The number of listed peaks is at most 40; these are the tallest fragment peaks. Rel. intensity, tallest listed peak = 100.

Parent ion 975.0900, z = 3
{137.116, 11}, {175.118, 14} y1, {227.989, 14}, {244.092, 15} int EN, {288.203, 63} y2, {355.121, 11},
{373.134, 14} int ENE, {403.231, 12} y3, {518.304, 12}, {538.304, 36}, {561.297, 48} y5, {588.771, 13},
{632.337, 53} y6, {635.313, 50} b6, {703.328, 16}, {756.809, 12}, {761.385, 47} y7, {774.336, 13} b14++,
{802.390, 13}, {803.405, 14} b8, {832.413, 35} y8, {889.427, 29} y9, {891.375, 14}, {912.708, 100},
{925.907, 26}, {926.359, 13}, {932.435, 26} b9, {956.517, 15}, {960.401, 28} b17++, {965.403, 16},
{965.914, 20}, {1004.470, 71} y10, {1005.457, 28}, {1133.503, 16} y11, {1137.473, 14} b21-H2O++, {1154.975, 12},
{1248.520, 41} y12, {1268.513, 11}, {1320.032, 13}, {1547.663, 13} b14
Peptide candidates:
* TPHVAEPAENEQDEQDEN[Deamidated]GAEASADLR (confidence 99%)
Mods: deamidation on N18
Elemental formula: C117H179N35O53
Monoisotopic mass: 2922.2387 Da
Intensity explained: 60%
Backbone bonds with an ion: 15 of 26
Protein's organism: Homo sapiens

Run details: The sample is from Homo sapiens. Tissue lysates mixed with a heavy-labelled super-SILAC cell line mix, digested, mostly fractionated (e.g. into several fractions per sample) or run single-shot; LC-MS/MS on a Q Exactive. The spectra were recorded with HCD fragmentation.